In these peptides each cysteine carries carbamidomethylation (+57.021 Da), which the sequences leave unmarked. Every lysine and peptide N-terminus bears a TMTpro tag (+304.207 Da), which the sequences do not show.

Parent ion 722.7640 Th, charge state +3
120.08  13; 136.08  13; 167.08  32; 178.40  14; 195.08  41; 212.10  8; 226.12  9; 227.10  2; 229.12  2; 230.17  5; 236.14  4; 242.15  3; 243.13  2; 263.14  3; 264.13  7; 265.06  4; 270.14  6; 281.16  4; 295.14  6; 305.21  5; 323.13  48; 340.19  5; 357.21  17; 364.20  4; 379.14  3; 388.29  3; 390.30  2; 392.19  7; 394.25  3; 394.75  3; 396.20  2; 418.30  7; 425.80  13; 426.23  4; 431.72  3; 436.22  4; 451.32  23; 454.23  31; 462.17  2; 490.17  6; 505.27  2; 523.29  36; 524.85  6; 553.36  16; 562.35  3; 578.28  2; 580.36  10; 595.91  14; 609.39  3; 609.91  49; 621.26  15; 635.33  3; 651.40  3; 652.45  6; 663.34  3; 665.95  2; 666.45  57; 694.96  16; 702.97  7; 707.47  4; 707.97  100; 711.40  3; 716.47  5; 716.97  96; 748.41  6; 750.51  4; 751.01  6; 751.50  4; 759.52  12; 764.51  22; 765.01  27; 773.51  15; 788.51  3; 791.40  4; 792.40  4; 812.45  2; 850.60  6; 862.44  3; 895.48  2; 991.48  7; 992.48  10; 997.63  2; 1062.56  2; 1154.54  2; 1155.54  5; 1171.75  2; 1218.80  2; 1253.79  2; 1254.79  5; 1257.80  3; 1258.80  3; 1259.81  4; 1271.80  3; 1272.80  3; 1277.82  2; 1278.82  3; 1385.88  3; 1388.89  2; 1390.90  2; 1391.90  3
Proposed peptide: IKPTGLLTIPS[Phospho]PQI, probability 0.99
Modifications: phosphorylation on S11
Theoretical neutral mass: 2165.2722 Da
Protein match: TBC domain-containing protein kinase-like protein (TBCK, Q8TEA7)
Residues the ladder does not order: P3-T4, P10-S11, P12-I14
Identified fragments: int(PQ) (226.12) | y2-18 (242.15) | y2-17 (243.13) | int(PS[Phospho]) (265.06) | tag ion (305.21) | y3-17 (340.19) | y3 (357.21) | a1 (390.30) | b1 (418.30) | b2^2 (425.80) | y4-98 (426.23) | int(PS[Phospho]PQ) (490.17) | y5-98 (523.29) | b4^2 (524.85) | b5^2 (553.36) | b6^2 (609.91) | y5 (621.26) | b7^2 (666.45) | b8-18^2 (707.97) | b8^2 (716.97) | b9-18^2 (764.51) | b9-18^2 13C (765.01) | b9^2 (773.51) | b2 (850.60) | b6 (1218.80)

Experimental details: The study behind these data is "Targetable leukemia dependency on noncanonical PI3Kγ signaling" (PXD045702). Source organism: Homo sapiens. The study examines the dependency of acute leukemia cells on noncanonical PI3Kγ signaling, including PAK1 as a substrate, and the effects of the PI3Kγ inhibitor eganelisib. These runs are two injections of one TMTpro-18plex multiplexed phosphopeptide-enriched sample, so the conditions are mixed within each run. Recorded for this sample: extract: phosphopeptide enrichment (Fe-NTA). Peptides were generated by digestion with trypsin. Instrument = Orbitrap Fusion Lumos; fragmentation = HCD.